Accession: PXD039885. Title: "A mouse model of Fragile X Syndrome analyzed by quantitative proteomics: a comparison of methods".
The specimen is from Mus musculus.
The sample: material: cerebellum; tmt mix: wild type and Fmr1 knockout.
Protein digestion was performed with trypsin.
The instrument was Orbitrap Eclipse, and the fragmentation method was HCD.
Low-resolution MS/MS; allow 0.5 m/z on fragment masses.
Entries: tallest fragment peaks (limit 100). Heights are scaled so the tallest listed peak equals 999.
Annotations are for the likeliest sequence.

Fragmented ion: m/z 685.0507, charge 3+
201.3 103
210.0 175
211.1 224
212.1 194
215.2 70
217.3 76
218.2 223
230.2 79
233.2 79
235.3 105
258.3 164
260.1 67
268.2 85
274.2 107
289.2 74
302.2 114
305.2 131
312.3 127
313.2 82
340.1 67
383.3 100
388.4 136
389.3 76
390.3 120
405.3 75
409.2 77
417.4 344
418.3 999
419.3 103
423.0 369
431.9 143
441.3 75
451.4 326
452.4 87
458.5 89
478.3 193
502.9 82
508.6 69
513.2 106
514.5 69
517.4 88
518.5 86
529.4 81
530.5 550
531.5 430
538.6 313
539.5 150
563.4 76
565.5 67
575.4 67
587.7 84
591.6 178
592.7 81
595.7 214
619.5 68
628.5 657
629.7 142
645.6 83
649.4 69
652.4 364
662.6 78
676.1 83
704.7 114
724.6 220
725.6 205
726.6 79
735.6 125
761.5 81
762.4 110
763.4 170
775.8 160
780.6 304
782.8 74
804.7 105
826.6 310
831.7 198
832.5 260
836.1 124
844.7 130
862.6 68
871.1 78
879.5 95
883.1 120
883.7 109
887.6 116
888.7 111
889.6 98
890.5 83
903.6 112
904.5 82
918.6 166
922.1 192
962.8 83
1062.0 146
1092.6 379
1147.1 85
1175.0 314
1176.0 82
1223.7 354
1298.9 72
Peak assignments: 418.3 = b1, 628.5 = b3, 826.6 = b13²⁺, 218.2 = y2, 918.6 = b15²⁺, 629.7 = b3 iso1, 390.3 = a1, 883.1 = b14²⁺, 419.3 = b1 iso1, 879.5 = y8, 289.2 = y3, 862.6 = b5
Best candidate: (tmtpro)-IPIFSAAGLPHNEIAAQ (almost certain, 99%)
Modifications: a TMTpro tag on the N-terminus
Chemical formula: C88[13C]7H150N22[15N]2O26
Calculated mass: 2052.1329 Da
Cleavages seen: 7 of 16
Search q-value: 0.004
Termini: one end was not made by the enzyme
Order not shown by the fragments: P2-I3, F4-S5, A6-L9, P10-E13, A16-Q17